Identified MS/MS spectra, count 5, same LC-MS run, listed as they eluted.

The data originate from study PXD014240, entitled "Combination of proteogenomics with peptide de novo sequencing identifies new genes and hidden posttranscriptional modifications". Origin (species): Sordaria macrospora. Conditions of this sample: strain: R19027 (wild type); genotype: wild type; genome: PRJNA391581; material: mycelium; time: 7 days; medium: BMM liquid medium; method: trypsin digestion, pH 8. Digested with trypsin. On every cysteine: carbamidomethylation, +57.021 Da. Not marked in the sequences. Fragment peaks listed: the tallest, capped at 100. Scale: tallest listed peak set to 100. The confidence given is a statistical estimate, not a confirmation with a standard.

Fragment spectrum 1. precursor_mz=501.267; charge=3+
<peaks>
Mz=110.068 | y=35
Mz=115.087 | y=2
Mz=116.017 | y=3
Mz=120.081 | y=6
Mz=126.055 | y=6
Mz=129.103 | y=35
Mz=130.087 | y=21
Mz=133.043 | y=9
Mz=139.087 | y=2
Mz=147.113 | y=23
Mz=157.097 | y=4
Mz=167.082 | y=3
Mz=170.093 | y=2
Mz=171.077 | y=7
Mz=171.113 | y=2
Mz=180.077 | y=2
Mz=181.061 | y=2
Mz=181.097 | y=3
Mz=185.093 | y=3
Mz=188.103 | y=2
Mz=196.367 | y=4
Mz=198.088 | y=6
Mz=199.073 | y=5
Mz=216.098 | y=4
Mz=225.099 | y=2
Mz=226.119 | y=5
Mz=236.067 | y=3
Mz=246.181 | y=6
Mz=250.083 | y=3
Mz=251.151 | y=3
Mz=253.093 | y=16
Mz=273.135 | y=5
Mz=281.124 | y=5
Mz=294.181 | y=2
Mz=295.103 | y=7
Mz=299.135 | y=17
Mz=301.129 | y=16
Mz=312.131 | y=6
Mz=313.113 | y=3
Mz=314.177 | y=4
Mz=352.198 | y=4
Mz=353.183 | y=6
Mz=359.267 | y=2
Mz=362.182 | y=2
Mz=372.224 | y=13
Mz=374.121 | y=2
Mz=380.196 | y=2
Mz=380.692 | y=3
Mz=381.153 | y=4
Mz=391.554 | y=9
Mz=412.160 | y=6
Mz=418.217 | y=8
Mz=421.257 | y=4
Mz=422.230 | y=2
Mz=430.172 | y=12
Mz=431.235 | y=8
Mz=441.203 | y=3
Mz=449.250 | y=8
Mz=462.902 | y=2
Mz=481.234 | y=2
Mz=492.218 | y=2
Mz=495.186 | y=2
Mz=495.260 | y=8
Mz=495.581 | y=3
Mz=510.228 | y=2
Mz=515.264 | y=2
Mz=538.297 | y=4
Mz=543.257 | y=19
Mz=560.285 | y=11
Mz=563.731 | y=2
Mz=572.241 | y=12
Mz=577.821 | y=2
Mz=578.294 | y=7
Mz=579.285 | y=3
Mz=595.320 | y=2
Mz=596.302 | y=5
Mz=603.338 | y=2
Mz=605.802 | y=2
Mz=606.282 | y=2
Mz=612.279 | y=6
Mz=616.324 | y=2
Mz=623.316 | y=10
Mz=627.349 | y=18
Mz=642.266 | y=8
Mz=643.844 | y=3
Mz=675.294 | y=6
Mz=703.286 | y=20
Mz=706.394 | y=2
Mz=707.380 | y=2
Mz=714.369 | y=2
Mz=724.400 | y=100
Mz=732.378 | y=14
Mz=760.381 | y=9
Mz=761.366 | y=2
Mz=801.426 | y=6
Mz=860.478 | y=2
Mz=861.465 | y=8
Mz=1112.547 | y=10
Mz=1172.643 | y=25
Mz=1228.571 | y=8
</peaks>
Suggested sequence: QSNPTLHPPSAPQK - 90%
Fragment annotation: 129.103 y1-H2O, 130.087 y1-NH3, 147.113 y1, 157.097 internal-PS-CO, 167.082 internal-PS-H2O, 185.093 internal-PS, 188.103 a2, 198.088 b2-H2O, 199.073 b2-NH3, 216.098 b2, 226.119 internal-PQ, 251.151 internal-LH, 281.124 internal-SNP-H2O, 299.135 internal-SNP, 312.131 b3-H2O, 313.113 b3-NH3, 314.177 y6^2+, 352.198 internal-TLH, 353.183 internal-PPSA, 372.224 y3, 380.692 b7-H2O^2+, 391.554 y11^3+, 422.230 y8-H2O^2+, 431.235 y8^2+, 449.250 internal-PTLH, 495.260 prec-H2O^3+, 510.228 b5-H2O, 538.297 y10^2+, 577.821 y11-H2O^2+, 578.294 internal-PPSAPQ, 605.802 b12-NH3^2+, 623.316 b6-H2O, 627.349 y6, 643.844 y12^2+, 706.394 y7-H2O, 707.380 y7-NH3, 724.400 y7, 760.381 b7-H2O, 761.366 b7-NH3, 861.465 y8, 1112.547 b11-H2O, 1172.643 y11
Another precursor seems to contribute: DHQNFKEEDIVK, 3+, precursor 501.25. Ions: 246.181 y2, 253.093 b2, 359.267 y3, 381.153 b3, 603.338 y5, 642.266 b5, 732.378 y6, 860.478 y7

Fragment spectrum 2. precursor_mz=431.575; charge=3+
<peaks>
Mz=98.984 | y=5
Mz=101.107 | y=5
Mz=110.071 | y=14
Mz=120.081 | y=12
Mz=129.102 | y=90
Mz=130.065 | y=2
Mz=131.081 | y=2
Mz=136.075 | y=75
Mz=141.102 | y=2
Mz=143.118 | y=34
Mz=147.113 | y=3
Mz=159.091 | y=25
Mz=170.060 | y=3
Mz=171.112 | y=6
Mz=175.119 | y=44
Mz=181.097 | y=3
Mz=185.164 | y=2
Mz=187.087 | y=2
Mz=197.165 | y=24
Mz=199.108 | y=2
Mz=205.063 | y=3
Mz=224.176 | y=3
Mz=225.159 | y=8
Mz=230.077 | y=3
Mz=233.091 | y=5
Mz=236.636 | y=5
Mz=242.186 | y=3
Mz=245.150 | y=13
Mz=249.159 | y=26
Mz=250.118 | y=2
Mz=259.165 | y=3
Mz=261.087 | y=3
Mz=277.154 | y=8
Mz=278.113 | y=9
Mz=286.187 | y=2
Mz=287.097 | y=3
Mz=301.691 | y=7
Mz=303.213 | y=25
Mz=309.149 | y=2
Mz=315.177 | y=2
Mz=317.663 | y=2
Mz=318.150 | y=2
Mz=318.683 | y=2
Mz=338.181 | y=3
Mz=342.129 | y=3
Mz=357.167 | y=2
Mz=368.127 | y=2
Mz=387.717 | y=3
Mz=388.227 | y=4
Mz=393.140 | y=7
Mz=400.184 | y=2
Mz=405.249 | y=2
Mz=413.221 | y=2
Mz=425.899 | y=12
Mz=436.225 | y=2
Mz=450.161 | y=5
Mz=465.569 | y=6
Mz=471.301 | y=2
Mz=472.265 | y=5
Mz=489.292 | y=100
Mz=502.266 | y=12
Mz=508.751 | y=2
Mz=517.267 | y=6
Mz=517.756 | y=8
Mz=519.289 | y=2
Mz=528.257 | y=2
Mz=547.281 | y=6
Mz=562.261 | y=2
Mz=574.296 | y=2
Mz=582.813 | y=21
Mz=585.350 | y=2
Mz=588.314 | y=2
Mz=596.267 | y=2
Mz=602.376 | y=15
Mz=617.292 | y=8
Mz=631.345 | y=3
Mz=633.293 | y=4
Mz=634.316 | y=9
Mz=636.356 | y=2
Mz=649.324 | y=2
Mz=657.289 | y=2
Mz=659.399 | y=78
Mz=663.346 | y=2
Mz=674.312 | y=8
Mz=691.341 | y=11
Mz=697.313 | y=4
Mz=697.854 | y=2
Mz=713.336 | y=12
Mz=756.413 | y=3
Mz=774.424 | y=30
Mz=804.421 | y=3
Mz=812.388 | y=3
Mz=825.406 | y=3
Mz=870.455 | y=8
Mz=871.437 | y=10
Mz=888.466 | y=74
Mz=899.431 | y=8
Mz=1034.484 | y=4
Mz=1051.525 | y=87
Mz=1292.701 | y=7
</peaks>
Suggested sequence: KIYNDGLWKR - 99%
Fragment annotation: 101.107 a1, 136.075 Y immonium, 143.118 internal-GL-CO, 159.091 W immonium, 171.112 internal-GL, 175.119 y1, 224.176 b2-H2O, 225.159 b2-NH3, 230.077 internal-ND, 236.636 y3-NH3^2+, 242.186 b2, 245.150 y3^2+, 249.159 internal-IY-CO, 250.118 internal-YN-CO, 277.154 internal-IY, 278.113 internal-YN, 286.187 y2-NH3, 287.097 internal-NDG, 301.691 y4^2+, 303.213 y2, 309.149 b5-NH3^2+, 317.663 b5^2+, 387.717 y6^2+, 393.140 internal-YND, 400.184 internal-NDGL, 405.249 b3, 425.899 prec-NH3^3+, 436.225 y7-NH3^2+, 450.161 internal-YNDG, 472.265 y3-NH3, 489.292 y3, 502.266 b4-NH3, 517.267 y8-H2O^2+, 517.756 y8-NH3^2+, 519.289 b4, 574.296 y9-NH3^2+, 582.813 y9^2+, 585.350 y4-NH3, 602.376 y4, 617.292 b5-NH3, 634.316 b5, 659.399 y5, 663.346 a6, 674.312 b6-NH3, 691.341 b6, 756.413 y6-H2O, 774.424 y6, 804.421 b7, 870.455 y7-H2O, 871.437 y7-NH3, 888.466 y7, 1051.525 y8, 1292.701 prec

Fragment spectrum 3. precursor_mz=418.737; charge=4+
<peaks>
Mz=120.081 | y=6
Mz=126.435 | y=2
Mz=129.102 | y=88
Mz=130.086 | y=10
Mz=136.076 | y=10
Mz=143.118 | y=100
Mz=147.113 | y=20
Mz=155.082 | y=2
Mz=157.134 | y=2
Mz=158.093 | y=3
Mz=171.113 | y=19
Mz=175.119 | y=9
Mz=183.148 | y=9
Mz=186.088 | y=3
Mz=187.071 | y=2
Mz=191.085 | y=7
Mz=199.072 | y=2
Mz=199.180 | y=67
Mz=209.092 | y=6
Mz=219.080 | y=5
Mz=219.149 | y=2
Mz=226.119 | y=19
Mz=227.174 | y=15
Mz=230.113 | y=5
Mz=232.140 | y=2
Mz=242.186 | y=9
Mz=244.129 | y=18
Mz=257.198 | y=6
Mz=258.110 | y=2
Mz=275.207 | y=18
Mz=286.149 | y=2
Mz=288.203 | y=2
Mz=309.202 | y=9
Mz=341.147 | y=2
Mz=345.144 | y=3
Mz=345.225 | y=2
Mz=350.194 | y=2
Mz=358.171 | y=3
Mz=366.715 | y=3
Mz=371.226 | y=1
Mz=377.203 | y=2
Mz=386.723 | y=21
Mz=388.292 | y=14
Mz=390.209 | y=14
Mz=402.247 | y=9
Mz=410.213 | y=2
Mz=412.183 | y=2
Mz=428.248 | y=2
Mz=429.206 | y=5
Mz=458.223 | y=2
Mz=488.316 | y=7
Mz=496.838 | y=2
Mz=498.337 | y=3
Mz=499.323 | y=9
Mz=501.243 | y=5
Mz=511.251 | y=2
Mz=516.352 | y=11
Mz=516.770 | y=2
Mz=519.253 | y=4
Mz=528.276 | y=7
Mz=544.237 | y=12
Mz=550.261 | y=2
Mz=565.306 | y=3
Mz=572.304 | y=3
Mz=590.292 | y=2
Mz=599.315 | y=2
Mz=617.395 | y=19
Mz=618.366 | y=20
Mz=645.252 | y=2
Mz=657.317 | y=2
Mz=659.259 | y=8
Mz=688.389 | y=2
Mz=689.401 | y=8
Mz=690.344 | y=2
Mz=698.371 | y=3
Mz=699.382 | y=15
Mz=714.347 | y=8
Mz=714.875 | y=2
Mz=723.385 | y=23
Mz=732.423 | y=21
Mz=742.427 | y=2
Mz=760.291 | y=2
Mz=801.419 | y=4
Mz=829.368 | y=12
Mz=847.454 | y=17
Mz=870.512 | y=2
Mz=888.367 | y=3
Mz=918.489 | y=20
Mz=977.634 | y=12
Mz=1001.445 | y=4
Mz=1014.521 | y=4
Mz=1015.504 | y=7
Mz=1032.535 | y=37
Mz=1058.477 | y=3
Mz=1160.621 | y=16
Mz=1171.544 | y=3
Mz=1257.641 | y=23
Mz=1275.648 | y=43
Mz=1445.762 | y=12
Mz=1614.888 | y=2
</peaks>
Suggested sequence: ILGIDKNADDTQIKK - 99%
Fragment annotation: 129.102 y1-H2O, 130.086 y1-NH3, 143.118 internal-LG-CO, 147.113 y1, 158.093 internal-NA-CO, 171.113 internal-LG, 186.088 internal-NA, 187.071 internal-AD, 199.180 a2, 227.174 b2, 230.113 internal-TQ, 242.186 internal-IK, 244.129 internal-DK, 257.198 y2-H2O, 275.207 y2, 309.202 y5^2+, 358.171 internal-DKN, 366.715 y6^2+, 388.292 y3, 429.206 internal-DKNA, 458.223 internal-DTQI, 498.337 y4-H2O, 499.323 y4-NH3, 516.352 y4, 516.770 y9^2+, 528.276 b10^2+, 572.304 y10-NH3^2+, 617.395 y5, 714.875 y13-NH3^2+, 723.385 y13^2+, 732.423 y6, 847.454 y7, 918.489 y8, 1014.521 y9-H2O, 1015.504 y9-NH3, 1032.535 y9, 1160.621 y10, 1257.641 y11-H2O, 1275.648 y11, 1445.762 y13

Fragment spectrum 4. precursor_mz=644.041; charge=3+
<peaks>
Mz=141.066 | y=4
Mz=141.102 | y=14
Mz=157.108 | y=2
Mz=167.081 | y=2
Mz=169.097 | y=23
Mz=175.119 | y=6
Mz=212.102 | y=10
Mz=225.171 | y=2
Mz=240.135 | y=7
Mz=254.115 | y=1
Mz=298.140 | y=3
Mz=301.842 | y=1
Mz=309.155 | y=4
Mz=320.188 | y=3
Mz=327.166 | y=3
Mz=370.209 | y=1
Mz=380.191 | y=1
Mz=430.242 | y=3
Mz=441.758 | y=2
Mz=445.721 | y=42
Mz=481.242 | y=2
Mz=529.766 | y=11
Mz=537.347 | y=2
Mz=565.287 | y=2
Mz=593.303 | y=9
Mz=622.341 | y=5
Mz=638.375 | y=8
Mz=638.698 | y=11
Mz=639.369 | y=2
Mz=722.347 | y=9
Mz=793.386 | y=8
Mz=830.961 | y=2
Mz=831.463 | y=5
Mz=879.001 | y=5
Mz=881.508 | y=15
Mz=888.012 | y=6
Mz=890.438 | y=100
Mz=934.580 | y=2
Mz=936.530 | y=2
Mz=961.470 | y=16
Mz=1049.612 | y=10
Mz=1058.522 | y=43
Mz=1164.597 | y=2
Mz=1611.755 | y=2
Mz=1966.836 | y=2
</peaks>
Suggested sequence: RIPAVINGLDNKPPNRR - 90%
Fragment annotation: 157.108 y1-H2O, 175.119 y1, 320.188 y5^2+, 537.347 b5, 622.341 y5-NH3, 638.375 prec-NH3^3+, 639.369 y5, 830.961 y15^2+, 879.001 y16-NH3^2+, 881.508 y7, 934.580 b9, 1049.612 b10

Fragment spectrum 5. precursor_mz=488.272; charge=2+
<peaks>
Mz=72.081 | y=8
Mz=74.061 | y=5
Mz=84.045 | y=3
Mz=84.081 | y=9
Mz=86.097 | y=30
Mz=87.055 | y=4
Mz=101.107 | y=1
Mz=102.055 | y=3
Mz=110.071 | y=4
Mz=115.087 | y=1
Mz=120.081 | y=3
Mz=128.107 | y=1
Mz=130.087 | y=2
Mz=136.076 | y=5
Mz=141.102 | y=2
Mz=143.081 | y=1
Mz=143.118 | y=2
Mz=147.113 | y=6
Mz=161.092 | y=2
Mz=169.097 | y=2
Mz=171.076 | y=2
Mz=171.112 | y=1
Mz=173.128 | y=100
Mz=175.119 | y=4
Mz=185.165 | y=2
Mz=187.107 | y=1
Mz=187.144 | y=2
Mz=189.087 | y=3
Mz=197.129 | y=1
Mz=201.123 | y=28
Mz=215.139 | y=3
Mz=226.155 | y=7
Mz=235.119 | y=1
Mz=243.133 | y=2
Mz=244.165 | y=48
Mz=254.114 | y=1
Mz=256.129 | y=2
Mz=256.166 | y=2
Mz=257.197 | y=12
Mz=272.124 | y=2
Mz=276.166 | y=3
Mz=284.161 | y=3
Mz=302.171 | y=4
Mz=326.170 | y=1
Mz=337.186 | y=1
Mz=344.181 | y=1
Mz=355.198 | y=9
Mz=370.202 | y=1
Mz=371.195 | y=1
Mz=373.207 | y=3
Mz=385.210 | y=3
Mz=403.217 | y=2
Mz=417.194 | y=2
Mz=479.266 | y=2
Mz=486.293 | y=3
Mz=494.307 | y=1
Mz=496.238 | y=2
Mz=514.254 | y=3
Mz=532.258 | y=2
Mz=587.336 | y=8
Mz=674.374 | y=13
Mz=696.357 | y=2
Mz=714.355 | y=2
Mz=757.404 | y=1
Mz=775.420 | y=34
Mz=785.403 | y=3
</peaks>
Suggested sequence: SLTSTLEPK - 99%
Fragment annotation: 74.061 T immonium, 84.045 E-H2O immonium, 84.081 K-NH3 immonium, 86.097 L/I immonium, 101.107 K immonium, 102.055 E immonium, 130.087 y1-NH3, 147.113 y1, 161.092 internal-TS-CO, 171.076 internal-TS-H2O, 173.128 a2, 187.144 internal-LT-CO, 189.087 internal-TS, 197.129 internal-LT-H2O, 201.123 b2, 215.139 internal-LT, 226.155 y2-H2O, 243.133 internal-LE, 244.165 y2, 284.161 b3-H2O, 302.171 b3, 326.170 internal-TLE-H2O, 344.181 internal-TLE, 355.198 y3-H2O, 371.195 b4-H2O, 373.207 y3, 403.217 internal-LTST, 479.266 prec-H2O^2+, 486.293 y4, 587.336 y5, 674.374 y6, 757.404 y7-H2O, 775.420 y7